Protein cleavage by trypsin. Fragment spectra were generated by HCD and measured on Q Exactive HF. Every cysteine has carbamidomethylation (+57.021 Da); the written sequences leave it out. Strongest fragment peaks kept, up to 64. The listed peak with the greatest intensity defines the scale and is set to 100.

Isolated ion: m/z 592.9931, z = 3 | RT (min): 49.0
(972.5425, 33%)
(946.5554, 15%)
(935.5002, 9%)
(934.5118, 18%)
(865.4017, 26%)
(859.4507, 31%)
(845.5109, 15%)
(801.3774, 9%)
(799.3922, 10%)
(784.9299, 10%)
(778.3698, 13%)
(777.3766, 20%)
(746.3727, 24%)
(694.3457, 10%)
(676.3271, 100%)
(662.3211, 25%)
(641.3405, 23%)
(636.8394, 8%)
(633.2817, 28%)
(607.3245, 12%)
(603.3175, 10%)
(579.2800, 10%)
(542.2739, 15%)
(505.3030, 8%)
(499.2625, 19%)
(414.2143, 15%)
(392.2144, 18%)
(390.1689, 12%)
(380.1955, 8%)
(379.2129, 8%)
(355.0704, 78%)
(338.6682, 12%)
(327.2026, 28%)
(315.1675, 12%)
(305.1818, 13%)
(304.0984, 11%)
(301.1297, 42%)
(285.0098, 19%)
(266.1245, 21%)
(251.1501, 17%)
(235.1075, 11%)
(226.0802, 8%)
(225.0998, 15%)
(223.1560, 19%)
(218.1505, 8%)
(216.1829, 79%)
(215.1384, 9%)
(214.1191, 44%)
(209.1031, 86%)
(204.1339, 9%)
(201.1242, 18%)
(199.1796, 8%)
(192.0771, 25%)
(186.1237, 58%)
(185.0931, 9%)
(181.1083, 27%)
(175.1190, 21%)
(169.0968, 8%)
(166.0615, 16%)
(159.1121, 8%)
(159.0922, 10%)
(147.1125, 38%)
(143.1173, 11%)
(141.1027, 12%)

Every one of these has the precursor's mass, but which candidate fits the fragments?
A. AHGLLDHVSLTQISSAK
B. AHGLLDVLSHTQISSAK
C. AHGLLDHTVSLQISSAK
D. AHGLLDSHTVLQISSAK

D. Matches (b and y ions) = 12 for A, 11 for B, 11 for C and 14 for D.

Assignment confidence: 99%
Labelled peaks:
147.1125	y1
181.1083	a2
201.1242	y2-NH3
209.1031	b2
218.1505	y2
266.1245	b3
305.1818	y3
379.2129	b4
392.2144	y4
505.3030	y5
607.3245	b6
636.8394	b12^2
694.3457	b7
784.9299	y15^2
845.5109	y8
946.5554	y9